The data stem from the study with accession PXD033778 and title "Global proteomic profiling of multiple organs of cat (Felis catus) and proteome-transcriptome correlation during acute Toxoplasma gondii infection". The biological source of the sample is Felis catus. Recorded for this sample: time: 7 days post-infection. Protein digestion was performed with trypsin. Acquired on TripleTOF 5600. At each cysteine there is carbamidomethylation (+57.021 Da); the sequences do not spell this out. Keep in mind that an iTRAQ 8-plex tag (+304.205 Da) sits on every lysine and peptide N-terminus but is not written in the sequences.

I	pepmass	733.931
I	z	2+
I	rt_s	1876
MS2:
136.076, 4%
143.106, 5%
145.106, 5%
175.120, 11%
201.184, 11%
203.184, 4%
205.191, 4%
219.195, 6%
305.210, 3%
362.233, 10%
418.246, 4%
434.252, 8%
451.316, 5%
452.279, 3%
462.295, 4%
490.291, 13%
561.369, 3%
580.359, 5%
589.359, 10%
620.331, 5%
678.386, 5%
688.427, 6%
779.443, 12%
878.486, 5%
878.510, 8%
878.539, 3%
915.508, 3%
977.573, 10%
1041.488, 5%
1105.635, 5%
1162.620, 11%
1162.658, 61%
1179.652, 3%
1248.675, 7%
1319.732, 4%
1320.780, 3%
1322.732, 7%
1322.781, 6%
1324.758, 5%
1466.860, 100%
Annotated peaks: 175.120 = y1 +R | 678.386 = y6 | 779.443 = y7 +T | 878.510 = y8 +V | 977.573 = y9 +V | 1105.635 = y10 +Q | 362.233 = b1 +G | 490.291 = b2 +Q | 589.359 = b3 +V | 688.427 = b4 +V | 1179.652 = b9 | 418.246 = y3-NH3 | 915.508 = b7-H2O | 462.295 = a2 | 561.369 = a3 | 1466.860 = p | 305.210 = intact tag
Matches:
1. GQVVTGSVFLR | 0.99
Formula: C59[13C]7H111N18[15N]O18 | Intensity explained: 54% | Cleavages seen: 7 of 10 | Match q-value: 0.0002 | Protein's organism: Felis catus | Observed mass: 1465.847 Da | Residues whose order the peaks leave open: G6-F9